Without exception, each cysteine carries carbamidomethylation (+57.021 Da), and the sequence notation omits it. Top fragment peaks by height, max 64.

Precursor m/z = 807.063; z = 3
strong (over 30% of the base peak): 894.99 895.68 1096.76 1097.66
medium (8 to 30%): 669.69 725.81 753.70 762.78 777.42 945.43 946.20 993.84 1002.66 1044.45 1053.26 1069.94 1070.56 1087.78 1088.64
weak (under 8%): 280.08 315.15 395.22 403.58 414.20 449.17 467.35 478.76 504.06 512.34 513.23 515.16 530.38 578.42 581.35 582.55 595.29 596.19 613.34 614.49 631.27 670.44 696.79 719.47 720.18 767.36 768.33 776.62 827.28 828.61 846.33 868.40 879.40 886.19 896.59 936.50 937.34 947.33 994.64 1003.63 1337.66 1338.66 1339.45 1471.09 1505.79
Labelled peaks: 581.35 y4, 767.36 y6 +GE, 1337.66 y11, 669.69 y11^2+, 1505.79 y13 +PA, 753.70 y13^2+, 894.99 y16^2+ +PVS, 945.43 y17^2+ +T, 1002.66 y18^2+ +N, 1053.26 y19^2+ +T, 1096.76 y20^2+ +S, 315.15 b3 +VQS, 530.38 b5 +TN, 631.27 b6 +T, 762.78 b15^2+, 936.50 y17-18^2+, 1087.78 y20-18^2+, 613.34 b6-18, 993.84 y18-18^2+ or y18-17^2+, 1044.45 y19-17^2+ or y19-18^2+, 1338.66 y11 isotope
Assignment: VQSTNTPVSPAPSEEKGEWFTK 99%
PTMs: none | Elemental formula: C107H163N27O37 | Calculated monoisotopic mass: 2418.1703 Da | Matched intensity: 52% | Cleavages seen: 10 of 21 | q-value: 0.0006 | Protein: Ribonuclease R (rnr, O32231) | Position in protein: 736-757 | Species: Bacillus subtilis | Order not shown by the fragments: V1-Q2, P7-S9, P10-A11, P12-E15, G17-E18, W19-K22

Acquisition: Taxonomy: Bacillus subtilis subsp. subtilis str. 168. Sample conditions: strain: 168; material: cells; medium: LB; extract: anti-FLAG affinity pull-down, in-gel tryptic digest. Cleaved with trypsin. Spectrometer: Q Exactive Plus. Fragment m/z values are accurate only to about 0.5.